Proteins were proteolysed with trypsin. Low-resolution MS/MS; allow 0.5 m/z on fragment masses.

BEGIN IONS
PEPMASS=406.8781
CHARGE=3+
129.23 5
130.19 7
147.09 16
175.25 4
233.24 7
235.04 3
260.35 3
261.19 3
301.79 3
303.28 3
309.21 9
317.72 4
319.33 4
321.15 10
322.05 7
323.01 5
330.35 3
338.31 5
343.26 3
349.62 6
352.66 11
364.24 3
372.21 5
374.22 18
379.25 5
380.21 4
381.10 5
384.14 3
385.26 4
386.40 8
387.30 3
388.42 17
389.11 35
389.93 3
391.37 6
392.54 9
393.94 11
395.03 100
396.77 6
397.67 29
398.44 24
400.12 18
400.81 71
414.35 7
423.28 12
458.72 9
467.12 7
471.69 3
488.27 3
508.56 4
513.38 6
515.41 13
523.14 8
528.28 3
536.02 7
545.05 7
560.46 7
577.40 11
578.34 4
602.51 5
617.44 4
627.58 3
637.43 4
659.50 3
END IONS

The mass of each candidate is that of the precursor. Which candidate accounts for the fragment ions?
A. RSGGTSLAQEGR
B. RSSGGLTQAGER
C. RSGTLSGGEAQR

RSGTLSGGEAQR, labeled C.

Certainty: 98%
Peak identities: y3 = 374.22, b5 = 515.41, b9++ = 423.28, y7++ = 352.66, b7-H2O++ = 321.15, b10++ = 458.72, y6++ = 309.21, y6 = 617.44, y1 = 175.25, y2 = 303.28